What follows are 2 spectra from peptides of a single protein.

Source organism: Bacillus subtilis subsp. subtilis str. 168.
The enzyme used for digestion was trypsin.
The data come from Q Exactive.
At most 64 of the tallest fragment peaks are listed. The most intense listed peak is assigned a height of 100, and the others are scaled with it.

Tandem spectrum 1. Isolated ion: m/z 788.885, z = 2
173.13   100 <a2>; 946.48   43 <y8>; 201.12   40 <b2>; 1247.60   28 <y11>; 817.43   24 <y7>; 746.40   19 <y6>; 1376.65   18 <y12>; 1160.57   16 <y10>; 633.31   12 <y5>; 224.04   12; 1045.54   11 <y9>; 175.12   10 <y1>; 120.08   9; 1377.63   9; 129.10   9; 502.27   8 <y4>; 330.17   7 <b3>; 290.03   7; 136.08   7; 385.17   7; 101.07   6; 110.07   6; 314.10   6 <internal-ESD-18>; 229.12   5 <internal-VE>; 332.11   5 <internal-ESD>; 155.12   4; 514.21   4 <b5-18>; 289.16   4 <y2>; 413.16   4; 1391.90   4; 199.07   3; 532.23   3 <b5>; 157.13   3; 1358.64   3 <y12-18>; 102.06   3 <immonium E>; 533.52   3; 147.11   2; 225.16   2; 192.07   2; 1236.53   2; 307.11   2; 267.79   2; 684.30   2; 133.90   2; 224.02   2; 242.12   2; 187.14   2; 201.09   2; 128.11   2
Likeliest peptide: TVESDVEALMNVNR, probability 99%

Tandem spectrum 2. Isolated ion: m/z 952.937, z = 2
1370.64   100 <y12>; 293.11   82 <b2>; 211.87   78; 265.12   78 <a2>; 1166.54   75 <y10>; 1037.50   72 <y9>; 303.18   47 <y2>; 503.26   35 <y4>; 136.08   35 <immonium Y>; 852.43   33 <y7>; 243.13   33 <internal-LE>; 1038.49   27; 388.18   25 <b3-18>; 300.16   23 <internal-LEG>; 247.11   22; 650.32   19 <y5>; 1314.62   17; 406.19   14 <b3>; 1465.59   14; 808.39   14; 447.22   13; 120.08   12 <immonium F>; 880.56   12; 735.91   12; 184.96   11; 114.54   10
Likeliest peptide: EYLEGFEGQTTFAEQR, probability 99%

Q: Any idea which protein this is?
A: Surfactin synthase subunit 3 (srfAC, Q08787).

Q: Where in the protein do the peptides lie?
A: EYLEGFEGQTTFAEQR (204-219), TVESDVEALMNVNR (1161-1174).

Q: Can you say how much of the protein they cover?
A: 2%, that is 30 of 1275 residues.